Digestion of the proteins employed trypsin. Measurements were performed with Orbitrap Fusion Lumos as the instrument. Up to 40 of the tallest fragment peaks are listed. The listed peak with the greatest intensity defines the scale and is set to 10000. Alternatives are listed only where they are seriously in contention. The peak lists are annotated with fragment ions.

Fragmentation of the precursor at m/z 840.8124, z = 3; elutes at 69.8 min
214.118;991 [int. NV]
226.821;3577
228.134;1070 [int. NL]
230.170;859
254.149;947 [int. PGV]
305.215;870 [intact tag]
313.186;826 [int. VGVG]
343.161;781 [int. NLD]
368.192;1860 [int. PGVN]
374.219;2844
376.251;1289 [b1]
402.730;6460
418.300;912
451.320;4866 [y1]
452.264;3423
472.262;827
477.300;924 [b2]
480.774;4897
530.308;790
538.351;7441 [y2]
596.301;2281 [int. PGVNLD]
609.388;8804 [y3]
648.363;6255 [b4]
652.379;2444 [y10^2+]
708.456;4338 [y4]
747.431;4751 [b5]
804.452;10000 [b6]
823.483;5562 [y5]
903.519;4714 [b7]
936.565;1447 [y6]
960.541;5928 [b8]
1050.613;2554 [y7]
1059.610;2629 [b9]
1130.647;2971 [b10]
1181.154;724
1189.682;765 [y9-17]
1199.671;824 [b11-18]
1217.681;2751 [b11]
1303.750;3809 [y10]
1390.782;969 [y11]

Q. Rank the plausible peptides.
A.
1. (+304.21)-ATGNVGVGVASPGVNLDVASK(+304.21) (prob. 99%)